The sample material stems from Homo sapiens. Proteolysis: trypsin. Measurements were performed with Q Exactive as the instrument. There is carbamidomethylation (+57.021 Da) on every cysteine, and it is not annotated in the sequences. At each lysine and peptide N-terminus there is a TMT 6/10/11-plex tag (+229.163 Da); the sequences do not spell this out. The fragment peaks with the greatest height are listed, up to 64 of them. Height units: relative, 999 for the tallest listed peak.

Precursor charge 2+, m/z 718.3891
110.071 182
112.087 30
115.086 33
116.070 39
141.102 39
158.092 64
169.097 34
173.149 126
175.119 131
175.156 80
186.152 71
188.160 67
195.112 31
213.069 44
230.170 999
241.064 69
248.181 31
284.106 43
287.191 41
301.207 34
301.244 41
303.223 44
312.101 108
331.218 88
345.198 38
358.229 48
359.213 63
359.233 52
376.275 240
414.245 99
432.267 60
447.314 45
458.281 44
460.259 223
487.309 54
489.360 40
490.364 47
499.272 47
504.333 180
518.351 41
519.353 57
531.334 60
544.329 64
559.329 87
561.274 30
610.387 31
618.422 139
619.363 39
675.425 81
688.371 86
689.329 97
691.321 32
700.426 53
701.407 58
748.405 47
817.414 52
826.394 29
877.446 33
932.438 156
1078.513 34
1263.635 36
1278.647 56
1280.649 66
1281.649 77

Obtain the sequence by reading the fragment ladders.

The precursor is at m/z 718.3891, its charge is 2+, and its neutral mass is 1434.764 Da.

Take water plus a proton (19.018) as the start and read the y series from the C-terminus:
y1 376.275: +357.257 = K(+229.16)
y2 504.333: +128.058 = Q
y3 619.363: +115.030 = tentatively D
y4 748.405: +129.042 = E
y5 877.446: +129.041 = E
Last y ion to MH+: 558.32 = an unassigned stretch

Here is the b series, read from the N-terminus and starting from a proton (1.007):
b1 331.218: +330.211 = T with the terminal +229.16
b2 460.259: +129.041 = E
b3 559.329: +99.070 = V
b4 688.371: +129.042 = E
b5 817.414: +129.043 = E
b6 932.438: +115.024 = tentatively D
Remainder from the last b ion to MH+ minus water: 485.32 = a gap that could be K(+229.16) + Q

So far the sequence reads TEVEE[115.024 Da]QK, with masses in place of the unread parts.

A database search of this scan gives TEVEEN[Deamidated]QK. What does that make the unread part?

N[Deamidated] accounts for the 115.024 gap (calc. 115.027).
The whole peptide comes to 1434.761 Da, against 1434.764 measured.

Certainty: confident, 99%
Assignments:
ion	m/z
intact tag	230.170
a1+	303.223
b1+	331.218
y1+	376.275
a2+	432.267
b2+	460.259
y2-NH3+	487.309
y2+	504.333
a3+	531.334
b3+	559.329
y3+	619.363
b4+	688.371
y4+	748.405
b5+	817.414
y5+	877.446
b6+	932.438